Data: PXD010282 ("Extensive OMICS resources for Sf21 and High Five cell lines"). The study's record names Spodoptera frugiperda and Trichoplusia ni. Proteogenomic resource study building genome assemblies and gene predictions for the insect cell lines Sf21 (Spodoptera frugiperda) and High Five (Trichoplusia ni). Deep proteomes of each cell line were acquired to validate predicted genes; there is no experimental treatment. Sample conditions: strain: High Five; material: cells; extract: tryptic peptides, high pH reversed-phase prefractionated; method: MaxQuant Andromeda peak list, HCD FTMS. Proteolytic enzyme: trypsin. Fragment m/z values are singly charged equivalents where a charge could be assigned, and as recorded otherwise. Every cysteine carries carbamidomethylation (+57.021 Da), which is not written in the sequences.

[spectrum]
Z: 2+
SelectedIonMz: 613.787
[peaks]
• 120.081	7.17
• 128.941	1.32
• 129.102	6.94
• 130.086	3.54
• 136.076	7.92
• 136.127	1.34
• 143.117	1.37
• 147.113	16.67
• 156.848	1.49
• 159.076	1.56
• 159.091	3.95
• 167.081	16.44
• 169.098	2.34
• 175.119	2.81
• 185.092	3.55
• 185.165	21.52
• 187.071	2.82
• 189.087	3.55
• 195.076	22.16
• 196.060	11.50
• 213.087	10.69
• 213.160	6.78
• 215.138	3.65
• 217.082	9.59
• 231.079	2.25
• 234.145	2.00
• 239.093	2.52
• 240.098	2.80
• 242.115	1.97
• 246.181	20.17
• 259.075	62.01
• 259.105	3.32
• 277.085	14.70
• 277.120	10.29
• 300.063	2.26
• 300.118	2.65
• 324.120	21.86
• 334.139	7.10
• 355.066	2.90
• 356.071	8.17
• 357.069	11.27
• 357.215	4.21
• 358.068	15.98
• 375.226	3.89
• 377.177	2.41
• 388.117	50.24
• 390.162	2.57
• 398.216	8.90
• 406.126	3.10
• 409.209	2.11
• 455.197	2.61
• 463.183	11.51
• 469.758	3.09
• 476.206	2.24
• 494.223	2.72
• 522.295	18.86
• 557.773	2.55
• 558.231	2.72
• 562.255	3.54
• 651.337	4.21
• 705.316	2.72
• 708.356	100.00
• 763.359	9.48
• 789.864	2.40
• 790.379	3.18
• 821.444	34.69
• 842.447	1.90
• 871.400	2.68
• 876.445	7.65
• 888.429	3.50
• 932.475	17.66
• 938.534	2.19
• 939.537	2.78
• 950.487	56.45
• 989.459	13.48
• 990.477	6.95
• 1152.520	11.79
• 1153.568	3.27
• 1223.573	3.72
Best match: EM[Oxidation]ELGEFEVK (confident, 99%)
Chemical formula: C53H83N11O20S | Protein's organism: Trichoplusia ni
Annotation: 708.36 y6; 259.08 b2-H2O; 950.49 y8; 388.12 b3-H2O; 821.44 y7; 246.18 y2; 522.30 y4; 932.48 y8-H2O; 147.11 y1; 277.09 b2; 463.18 internal-GEFE; 213.09 b2-CH4SO; 277.12 internal-EF; 120.08 imm F; 334.14 internal-GEF; 129.10 y1-H2O; 357.22 y3-H2O; 651.34 y5; 375.23 y3; 130.09 y1-NH3; 406.13 b3; 187.07 internal-GE; 558.23 b5-H2O; 159.08 internal-GE-CO